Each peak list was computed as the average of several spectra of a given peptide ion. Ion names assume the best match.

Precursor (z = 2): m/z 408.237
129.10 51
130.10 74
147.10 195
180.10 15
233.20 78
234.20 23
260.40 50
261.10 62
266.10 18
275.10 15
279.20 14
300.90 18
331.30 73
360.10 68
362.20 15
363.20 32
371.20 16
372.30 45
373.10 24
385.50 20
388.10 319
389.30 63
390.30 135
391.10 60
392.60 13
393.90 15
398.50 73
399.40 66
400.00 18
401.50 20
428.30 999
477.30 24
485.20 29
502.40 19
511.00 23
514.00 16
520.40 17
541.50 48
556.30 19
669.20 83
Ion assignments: [(147.10, "y1 +K"), (331.30, "y3 +AI"), (428.30, "y4 +P"), (541.50, "y5 +L"), (388.10, "b3 +Q[Gln->pyro-Glu]YL"), (485.20, "b4 +P"), (669.20, "b6 +AI"), (129.10, "y1-H2O"), (130.10, "y1-NH3"), (360.10, "a3"), (389.30, "b3 isotope")]
Interpretation: Q[Gln->pyro-Glu]YLPAIK
Reliability: 99%
Modified residues: cyclisation to pyroglutamate on Q1 | Chemical formula: C40H62N8O10 | Calculated mass: 814.4589 Da | Bonds covered: 4 of 6 | Taxon: Rattus norvegicus

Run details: In terms of species, the sample is from Rattus norvegicus. Fragmentation type: CID. Fragment m/z values are accurate only to about 0.5.